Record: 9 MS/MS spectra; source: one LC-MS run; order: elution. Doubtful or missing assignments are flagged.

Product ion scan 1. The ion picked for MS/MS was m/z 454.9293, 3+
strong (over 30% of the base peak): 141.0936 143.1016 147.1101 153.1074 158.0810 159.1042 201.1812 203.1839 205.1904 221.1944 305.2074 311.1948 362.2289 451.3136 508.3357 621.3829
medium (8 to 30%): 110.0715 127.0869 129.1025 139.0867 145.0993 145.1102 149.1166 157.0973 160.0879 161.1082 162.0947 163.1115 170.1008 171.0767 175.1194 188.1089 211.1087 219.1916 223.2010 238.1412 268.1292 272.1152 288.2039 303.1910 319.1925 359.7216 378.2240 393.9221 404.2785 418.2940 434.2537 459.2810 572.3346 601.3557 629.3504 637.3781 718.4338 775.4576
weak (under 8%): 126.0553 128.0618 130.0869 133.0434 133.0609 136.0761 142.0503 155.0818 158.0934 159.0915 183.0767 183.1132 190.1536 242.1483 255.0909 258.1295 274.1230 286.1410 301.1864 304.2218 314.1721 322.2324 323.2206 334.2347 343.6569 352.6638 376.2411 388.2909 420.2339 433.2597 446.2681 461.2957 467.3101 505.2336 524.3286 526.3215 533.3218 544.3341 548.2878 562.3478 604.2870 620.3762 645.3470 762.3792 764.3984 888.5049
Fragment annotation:
451.3136 y1+
508.3357 y2+
621.3829 y3+
311.1948 y3++
718.4338 y4+
359.7216 y4++
775.4576 y5+
888.5049 y6+
362.2289 b1+
645.3470 b4+
334.2347 a1+
268.1292 internal-P[Oxidation]GP
Possible peptides:
1) [iTRAQ8plex]-GP[Oxidation]P[Oxidation]GPP[Oxidation]GK[iTRAQ8plex], probability 70%

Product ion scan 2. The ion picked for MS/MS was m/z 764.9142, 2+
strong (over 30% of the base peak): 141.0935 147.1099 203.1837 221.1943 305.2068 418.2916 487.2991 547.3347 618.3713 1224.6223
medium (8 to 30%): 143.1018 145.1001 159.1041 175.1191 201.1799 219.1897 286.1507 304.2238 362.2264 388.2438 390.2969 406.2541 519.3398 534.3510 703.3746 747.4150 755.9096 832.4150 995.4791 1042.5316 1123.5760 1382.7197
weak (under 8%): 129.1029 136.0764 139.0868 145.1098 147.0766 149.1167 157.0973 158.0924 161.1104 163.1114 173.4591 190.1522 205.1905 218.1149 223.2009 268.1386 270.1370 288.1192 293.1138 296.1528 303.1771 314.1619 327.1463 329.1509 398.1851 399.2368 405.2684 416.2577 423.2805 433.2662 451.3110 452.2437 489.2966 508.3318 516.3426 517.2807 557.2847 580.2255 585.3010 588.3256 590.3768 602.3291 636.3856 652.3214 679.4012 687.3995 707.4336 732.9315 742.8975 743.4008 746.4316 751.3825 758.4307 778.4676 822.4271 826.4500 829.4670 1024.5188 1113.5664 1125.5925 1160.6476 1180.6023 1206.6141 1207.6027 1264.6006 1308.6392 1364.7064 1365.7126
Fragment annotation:
175.1191 y1+
303.1771 y2+
416.2577 y3+
487.2991 y4+
602.3291 y5+
703.3746 y6+
832.4150 y7+
995.4791 y8+
534.3510 b2+
826.4500 b4+
1042.5316 b6+
1113.5664 b7+
557.2847 b7++
158.0924 y1-NH3+
286.1507 y2-NH3+
399.2368 y3-NH3+
585.3010 y5-NH3+
516.3426 b2-H2O+
679.4012 b3-H2O+
1024.5188 b6-H2O+
755.9096 precursor-H2O++
288.1192 internal-TDA
136.0764 imm Y
Possible peptides:
1) TK[iTRAQ8plex]YETDAIQR, probability 99%
Mods: an iTRAQ 8-plex tag on K2
Calculated mass: 1527.8200 Da
Explained intensity: 21%
Cleavages seen: 8 of 9

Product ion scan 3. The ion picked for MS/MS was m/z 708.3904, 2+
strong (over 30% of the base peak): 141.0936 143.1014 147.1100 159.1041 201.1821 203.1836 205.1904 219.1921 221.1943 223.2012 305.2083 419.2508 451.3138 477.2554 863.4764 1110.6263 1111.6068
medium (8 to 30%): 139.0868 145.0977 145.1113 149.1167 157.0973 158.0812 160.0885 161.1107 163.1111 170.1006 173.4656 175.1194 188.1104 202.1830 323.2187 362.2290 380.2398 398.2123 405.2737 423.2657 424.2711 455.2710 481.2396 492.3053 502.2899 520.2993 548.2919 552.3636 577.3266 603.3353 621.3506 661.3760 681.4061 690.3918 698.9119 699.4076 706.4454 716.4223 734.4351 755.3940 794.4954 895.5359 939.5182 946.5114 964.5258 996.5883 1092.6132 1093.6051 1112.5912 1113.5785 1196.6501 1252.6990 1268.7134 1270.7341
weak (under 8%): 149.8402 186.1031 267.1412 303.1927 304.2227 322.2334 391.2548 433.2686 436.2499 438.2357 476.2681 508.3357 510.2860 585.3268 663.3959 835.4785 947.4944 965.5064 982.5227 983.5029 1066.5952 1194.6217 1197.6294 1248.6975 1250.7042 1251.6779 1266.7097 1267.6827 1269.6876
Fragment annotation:
451.3138 y1+
508.3357 y2+
755.3940 y4+
939.5182 y6+
362.2290 b1+
477.2554 b2+
548.2919 b3+
661.3760 b4+
520.2993 a3+
305.2083 tag ion
Possible peptides:
1) [iTRAQ8plex]-GN[Deamidated]AIC[Carbamidomethyl]SGK[iTRAQ8plex], probability 75%

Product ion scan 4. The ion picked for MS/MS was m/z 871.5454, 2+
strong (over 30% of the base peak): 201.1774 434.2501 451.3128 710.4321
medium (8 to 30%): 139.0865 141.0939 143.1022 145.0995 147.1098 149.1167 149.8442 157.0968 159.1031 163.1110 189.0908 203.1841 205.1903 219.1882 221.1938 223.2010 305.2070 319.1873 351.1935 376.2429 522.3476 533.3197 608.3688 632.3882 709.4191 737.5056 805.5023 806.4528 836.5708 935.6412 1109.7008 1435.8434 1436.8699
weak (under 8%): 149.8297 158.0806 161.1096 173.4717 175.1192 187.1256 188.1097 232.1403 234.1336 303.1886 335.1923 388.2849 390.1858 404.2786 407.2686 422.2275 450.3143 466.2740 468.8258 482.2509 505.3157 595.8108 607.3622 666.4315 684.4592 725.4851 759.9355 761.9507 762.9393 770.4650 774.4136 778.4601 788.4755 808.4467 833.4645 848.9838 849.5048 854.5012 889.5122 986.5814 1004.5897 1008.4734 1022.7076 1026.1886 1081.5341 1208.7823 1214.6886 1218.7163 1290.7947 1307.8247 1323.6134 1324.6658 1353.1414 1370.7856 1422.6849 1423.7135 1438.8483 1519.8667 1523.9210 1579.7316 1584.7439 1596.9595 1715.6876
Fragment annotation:
451.3128 y1+
1109.7008 y4+
1208.7823 y5+
1307.8247 y6+
434.2501 b1+
533.3197 b2+
632.3882 b3+
1290.7947 b6+
505.3157 a2+
305.2070 tag ion
Possible peptides:
1) [iTRAQ8plex]-EVVPEK[iTRAQ8plex]K[iTRAQ8plex] with an M+1 precursor, probability 90%
Mods: an iTRAQ 8-plex tag on the N-terminus, an iTRAQ 8-plex tag on K6 and an iTRAQ 8-plex tag on K7
Calculated mass: 1740.0913 Da
Explained intensity: 18%
Cleavages seen: 4 of 6

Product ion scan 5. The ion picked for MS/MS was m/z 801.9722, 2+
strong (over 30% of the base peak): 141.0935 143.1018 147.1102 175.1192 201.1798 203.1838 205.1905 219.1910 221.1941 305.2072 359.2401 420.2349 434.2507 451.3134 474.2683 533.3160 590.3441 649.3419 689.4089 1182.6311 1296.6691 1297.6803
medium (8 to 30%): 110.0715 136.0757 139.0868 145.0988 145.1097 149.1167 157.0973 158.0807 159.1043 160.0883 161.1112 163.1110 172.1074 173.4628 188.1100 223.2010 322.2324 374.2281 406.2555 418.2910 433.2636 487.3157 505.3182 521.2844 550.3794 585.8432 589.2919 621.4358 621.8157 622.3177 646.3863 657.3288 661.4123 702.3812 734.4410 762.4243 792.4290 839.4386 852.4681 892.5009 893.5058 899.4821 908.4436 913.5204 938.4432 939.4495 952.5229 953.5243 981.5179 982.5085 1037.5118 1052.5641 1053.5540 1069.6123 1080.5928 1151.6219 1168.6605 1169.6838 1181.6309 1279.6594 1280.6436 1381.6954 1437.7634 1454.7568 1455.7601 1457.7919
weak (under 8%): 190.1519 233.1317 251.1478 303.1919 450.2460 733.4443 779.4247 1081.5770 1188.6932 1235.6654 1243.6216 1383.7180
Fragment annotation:
451.3134 y1+
550.3794 y2+
621.4358 y3+
913.5204 y5+
1069.6123 y7+
1168.6605 y8+
434.2507 b1+
533.3160 b2+
590.3441 b3+
689.4089 b4+
852.4681 b5+
981.5179 b6+
1052.5641 b7+
1151.6219 b8+
733.4443 y4-NH3+
406.2555 a1+
505.3182 a2+
661.4123 a4+
953.5243 a6+
136.0757 imm Y
734.4410 y4-NH3+ iso1
Possible peptides:
1) [iTRAQ8plex]-EVGVYEAVK[iTRAQ8plex] with an M+1 precursor, probability 99%
Mods: an iTRAQ 8-plex tag on the N-terminus and an iTRAQ 8-plex tag on K9
Calculated mass: 1600.9286 Da
Explained intensity: 23%
Cleavages seen: 8 of 8

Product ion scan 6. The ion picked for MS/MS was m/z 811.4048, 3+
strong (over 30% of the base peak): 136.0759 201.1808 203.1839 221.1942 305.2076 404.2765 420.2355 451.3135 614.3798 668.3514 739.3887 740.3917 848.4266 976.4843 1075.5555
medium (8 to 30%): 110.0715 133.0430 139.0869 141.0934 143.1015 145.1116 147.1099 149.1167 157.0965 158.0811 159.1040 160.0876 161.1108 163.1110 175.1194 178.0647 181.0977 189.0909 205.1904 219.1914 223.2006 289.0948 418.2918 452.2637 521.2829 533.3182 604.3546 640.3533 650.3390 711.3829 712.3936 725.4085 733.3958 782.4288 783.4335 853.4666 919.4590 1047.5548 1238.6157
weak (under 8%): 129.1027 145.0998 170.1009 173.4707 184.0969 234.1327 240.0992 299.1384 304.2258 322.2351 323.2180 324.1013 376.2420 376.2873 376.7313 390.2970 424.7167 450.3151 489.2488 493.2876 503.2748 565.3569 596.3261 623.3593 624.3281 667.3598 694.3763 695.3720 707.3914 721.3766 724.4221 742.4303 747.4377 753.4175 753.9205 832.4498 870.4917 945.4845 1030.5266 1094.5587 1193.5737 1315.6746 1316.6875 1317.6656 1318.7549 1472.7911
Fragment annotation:
451.3135 y1+
614.3798 y2+
742.4303 y3+
870.4917 y4+
1030.5266 y5+
1193.5737 y6+
404.2765 b1+
533.3182 b2+
604.3546 b3+
733.3958 b4+
848.4266 b5+
919.4590 b6+
976.4843 b7+
1075.5555 b8+
1238.6157 b9+
724.4221 y3-H2O+
725.4085 y3-NH3+
853.4666 y4-NH3+
376.2873 a1+
1047.5548 a8+
133.0430 imm C(cam)
136.0759 imm Y
305.2076 tag ion
Possible peptides:
1) [iTRAQ8plex]-VEAEDAGVYYC[Carbamidomethyl]QQYK[iTRAQ8plex] with an M+1 precursor, probability 99%
Mods: an iTRAQ 8-plex tag on the N-terminus, carbamidomethylation on C11 and an iTRAQ 8-plex tag on K15
Calculated mass: 2430.1987 Da
Explained intensity: 34%
Cleavages seen: 14 of 14

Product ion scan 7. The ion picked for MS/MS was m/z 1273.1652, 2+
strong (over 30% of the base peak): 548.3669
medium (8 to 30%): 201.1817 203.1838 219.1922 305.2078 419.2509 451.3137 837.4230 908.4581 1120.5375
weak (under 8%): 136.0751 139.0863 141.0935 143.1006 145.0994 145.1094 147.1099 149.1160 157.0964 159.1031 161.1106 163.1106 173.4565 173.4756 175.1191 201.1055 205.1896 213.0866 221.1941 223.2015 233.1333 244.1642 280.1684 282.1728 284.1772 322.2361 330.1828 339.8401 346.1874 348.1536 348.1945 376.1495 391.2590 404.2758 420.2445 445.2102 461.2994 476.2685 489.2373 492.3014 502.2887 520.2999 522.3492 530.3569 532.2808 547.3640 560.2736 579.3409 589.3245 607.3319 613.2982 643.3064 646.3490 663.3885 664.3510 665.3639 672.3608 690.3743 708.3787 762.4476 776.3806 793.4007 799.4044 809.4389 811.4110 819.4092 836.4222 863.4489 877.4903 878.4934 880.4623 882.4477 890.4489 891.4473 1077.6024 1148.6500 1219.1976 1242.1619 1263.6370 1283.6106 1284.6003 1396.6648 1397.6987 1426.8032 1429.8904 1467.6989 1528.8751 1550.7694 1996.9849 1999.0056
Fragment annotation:
451.3137 y1+
548.3669 y2+
663.3885 y3+
762.4476 y4+
877.4903 y5+
1077.6024 y7+
1148.6500 y8+
419.2509 b1+
520.2999 b2+
607.3319 b3+
708.3787 b4+
837.4230 b5+
908.4581 b6+
1120.5375 b8+
1283.6106 b9+
1396.6648 b10+
1467.6989 b11+
1996.9849 b16+
530.3569 y2-H2O+
502.2887 b2-H2O+
589.3245 b3-H2O+
690.3743 b4-H2O+
819.4092 b5-H2O+
890.4489 b6-H2O+
891.4473 b6-NH3+
1550.7694 b12-H2O+
391.2590 a1+
492.3014 a2+
579.3409 a3+
880.4623 a6+
1263.6370 precursor-H2O++
213.0866 internal-PD
376.1495 internal-PDY
136.0751 imm Y
878.4934 y5+ iso1
Possible peptides:
1) [iTRAQ8plex]-NTSTEAPDYLATVDVDPK[iTRAQ8plex] with an M+1 precursor, probability 99%
Mods: an iTRAQ 8-plex tag on the N-terminus and an iTRAQ 8-plex tag on K18
Calculated mass: 2543.3216 Da
Explained intensity: 58%
Cleavages seen: 15 of 17

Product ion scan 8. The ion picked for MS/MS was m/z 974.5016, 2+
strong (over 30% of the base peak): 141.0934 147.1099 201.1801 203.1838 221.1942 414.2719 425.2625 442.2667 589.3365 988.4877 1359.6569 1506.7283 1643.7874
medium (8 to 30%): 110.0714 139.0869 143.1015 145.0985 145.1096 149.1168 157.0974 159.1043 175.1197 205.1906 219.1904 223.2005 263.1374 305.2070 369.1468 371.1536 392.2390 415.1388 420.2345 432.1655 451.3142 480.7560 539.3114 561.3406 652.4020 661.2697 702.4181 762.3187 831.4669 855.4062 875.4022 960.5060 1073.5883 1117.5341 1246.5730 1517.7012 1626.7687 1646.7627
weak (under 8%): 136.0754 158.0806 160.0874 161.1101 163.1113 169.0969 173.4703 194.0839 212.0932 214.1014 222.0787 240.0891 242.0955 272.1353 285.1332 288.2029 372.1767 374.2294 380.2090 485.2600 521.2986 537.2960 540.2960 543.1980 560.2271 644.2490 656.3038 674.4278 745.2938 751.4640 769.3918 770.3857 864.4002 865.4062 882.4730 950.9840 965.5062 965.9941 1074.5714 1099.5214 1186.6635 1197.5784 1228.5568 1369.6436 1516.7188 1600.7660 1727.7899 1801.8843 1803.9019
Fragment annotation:
175.1197 y1+
272.1353 y2+
432.1655 y3+
560.2271 y4+
661.2697 y5+
762.3187 y6+
875.4022 y7+
988.4877 y8+
1117.5341 y9+
1246.5730 y10+
1359.6569 y11+
1506.7283 y12+
442.2667 b1+
589.3365 b2+
702.4181 b3+
831.4669 b4+
960.5060 b5+
1073.5883 b6+
537.2960 b6++
1186.6635 b7+
415.1388 y3-NH3+
543.1980 y4-NH3+
644.2490 y5-NH3+
745.2938 y6-NH3+
1099.5214 y9-H2O+
1228.5568 y10-H2O+
414.2719 a1+
561.3406 a2+
674.4278 a3+
965.5062 precursor-H2O++
965.9941 precursor-NH3++
372.1767 internal-LEE
485.2600 internal-LEEL
110.0714 imm H
Possible peptides:
1) [iTRAQ8plex]-HFLEELLTTQC[Carbamidomethyl]D[Dehydrated]R, probability 90%
Mods: an iTRAQ 8-plex tag on the N-terminus, carbamidomethylation on C11 and dehydration on D12
Calculated mass: 1946.9827 Da
Explained intensity: 45%
Cleavages seen: 12 of 12

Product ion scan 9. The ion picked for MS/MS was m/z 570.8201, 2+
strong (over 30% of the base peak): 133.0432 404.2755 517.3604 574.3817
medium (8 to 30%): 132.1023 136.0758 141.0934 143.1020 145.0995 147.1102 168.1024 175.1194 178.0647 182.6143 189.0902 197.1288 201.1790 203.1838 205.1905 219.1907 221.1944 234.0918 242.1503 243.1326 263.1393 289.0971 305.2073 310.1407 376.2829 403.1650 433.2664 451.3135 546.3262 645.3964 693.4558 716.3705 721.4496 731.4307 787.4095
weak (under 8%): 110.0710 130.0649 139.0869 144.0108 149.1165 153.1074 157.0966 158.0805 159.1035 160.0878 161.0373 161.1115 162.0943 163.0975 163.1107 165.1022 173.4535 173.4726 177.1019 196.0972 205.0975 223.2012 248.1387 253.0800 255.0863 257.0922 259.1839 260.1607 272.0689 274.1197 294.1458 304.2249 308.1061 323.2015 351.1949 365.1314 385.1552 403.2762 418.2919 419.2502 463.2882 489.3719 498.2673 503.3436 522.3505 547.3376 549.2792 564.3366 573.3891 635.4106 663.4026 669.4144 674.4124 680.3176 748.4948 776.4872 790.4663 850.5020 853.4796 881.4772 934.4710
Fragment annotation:
132.1023 y1+
260.1607 y2+
404.2755 b1+
517.3604 b2+
574.3817 b3+
721.4496 b4+
881.4772 b5+
242.1503 y2-H2O+
243.1326 y2-NH3+
403.1650 y3-NH3+
376.2829 a1+
693.4558 a4+
853.4796 a5+
133.0432 imm C(cam)
305.2073 tag ion
Possible peptides:
1) [iTRAQ8plex]-VLGFC[Carbamidomethyl]QL, probability 98%
Mods: an iTRAQ 8-plex tag on the N-terminus and carbamidomethylation on C5
Calculated mass: 1139.6316 Da
Explained intensity: 41%
Cleavages seen: 6 of 6
Specificity: one end was not made by the enzyme

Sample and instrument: The material is from Sus scrofa domesticus. The sample: run type: fraction series; strain: Duroc x Landrace x Large White crossbred; material: longissimus dorsi skeletal muscle; multiplexed diets: control (1.31% lysine), lysine deficiency (0.83% lysine), lysine rescue, pooled reference; fraction: 8. Digest: trypsin. Instrument = Orbitrap Fusion; fragmentation = HCD.